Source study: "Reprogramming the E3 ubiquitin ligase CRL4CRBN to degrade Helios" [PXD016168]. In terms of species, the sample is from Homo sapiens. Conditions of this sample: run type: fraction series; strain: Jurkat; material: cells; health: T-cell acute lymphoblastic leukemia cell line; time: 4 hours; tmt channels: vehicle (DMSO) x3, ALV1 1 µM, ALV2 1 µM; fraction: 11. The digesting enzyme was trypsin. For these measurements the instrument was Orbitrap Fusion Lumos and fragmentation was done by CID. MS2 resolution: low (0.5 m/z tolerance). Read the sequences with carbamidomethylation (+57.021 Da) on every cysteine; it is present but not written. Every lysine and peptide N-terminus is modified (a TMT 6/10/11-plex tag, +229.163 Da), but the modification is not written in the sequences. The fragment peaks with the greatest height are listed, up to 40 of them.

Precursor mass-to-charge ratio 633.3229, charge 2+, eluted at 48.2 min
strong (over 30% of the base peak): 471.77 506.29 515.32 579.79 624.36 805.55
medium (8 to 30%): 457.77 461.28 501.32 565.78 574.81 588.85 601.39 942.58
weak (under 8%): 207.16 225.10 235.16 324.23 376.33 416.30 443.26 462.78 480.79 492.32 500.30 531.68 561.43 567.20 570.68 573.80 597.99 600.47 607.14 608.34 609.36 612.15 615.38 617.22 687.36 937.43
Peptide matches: {"VSYPEHSFA": "99%"}
Mods: only the fixed ones
Molecular formula: C56[13C]4H85N12[15N]O17
Monoisotopic mass: 1264.6291 Da
Precursor error: +1.7 ppm
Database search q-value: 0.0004
Protein match: Type 2 phosphatidylinositol 4,5-bisphosphate 4-phosphatase (PIP4P2, Q8N4L2)
Position in protein: 249-257
Fragment matches: 324.23 [y3] | 416.30 [b2] | 443.26 [y4-H2O] | 461.28 [y4] | 471.77 [b6^2] | 515.32 [b7^2] | 561.43 [b3-H2O] | 588.85 [b8^2] | 624.36 [parent-H2O^2] | 687.36 [y6] | 805.55 [b5] | 937.43 [y8] | 942.58 [b6]